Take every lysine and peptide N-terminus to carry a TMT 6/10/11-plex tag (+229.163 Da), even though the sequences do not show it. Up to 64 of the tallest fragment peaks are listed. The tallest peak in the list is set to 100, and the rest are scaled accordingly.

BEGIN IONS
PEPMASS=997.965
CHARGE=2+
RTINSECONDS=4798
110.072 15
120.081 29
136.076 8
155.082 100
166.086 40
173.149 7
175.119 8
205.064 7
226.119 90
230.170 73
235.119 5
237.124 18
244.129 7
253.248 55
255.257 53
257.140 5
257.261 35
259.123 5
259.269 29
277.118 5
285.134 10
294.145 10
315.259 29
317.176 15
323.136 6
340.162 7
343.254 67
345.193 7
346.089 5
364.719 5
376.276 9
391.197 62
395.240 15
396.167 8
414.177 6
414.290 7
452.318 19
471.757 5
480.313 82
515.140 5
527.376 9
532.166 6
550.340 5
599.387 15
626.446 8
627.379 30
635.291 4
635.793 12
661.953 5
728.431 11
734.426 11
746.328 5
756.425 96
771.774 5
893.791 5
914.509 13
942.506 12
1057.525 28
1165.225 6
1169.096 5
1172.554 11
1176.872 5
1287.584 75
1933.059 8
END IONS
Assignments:
  166.086 y1
  237.124 y2
  294.145 y3
  391.197 y4
  343.254 b1
  480.313 b2
  627.379 b3
  756.425 b4
  942.506 b5
  1057.525 b6
  1172.554 b7
  1287.584 b8
  746.328 b10^2+
  635.291 b8-18^2+
  315.259 a1
  452.318 a2
  599.387 a3
  728.431 a4
  914.509 a5
  155.082 int(PG)
  205.064 int(M[Oxidation]G)
  226.119 int(PGA)
  257.140 int(HF-28)
  277.118 int(FE)
  285.134 int(HF)
  346.089 int(DDD)
  396.167 int(HFE-18)
  414.177 int(HFE)
  532.166 int(WDDD)
  110.072 imm. H
  120.081 imm. F
  230.170 intact tag
Top candidate: IHFEWDDDM[Oxidation]GIPGAF (confidence 0.99)
Elemental formula: C89[13C]4H128N19[15N]O27S; Explained intensity: 72%; Precursor neutral mass: 1993.915 Da

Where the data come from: Sample source (organism): Lathyrus oleraceus subsp. oleraceus. Recorded for this sample: material: seed protein isolate. Proteins were proteolysed with trypsin. Run on Q Exactive.